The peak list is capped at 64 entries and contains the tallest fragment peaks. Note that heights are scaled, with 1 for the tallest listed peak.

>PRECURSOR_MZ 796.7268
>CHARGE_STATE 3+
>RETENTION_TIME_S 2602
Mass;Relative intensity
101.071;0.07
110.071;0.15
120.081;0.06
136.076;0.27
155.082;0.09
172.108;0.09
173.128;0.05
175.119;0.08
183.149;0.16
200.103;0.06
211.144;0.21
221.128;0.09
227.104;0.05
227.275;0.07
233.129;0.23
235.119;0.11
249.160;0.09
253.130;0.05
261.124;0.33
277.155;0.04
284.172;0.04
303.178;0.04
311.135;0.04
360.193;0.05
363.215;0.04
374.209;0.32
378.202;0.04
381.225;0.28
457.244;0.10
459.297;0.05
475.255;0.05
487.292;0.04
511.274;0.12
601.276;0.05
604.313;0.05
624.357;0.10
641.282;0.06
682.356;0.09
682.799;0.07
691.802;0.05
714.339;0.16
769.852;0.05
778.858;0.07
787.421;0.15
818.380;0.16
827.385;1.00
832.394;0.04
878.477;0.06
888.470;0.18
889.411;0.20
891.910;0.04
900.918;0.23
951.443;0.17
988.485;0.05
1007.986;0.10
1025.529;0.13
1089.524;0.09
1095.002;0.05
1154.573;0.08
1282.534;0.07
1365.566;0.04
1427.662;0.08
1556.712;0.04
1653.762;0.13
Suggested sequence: LPYITFPEGSEEHTYLHAQR 99%
Theoretical neutral mass: 2387.1546 Da
Error: +1.7 ppm
Annotated peaks:
101.071 imm Q
110.071 imm H
120.081 imm F
136.076 imm Y
172.108 internal AQ-CO
175.119 y1
183.149 a2
200.103 internal AQ
211.144 b2
227.104 internal PE
233.129 internal PY-CO
249.160 internal YI-CO
261.124 internal PY
277.155 internal YI
303.178 y2
360.193 internal YIT-H2O
374.209 b3
378.202 internal YIT
459.297 a4
475.255 internal PYIT
487.292 b4
511.274 y4
624.357 y5
714.339 y12^2
769.852 y13-H2O^2
778.858 y13^2
787.421 y6
818.380 y14-H2O^2
827.385 y14^2
888.470 y7
891.910 y15-H2O^2
900.918 y15^2
951.443 y16^2
1007.986 b17^2
1025.529 y8
1089.524 y18^2
1154.573 y9
1427.662 y12
1556.712 y13
1653.762 y14

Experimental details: The protease used was trypsin. Method used for fragmentation: HCD.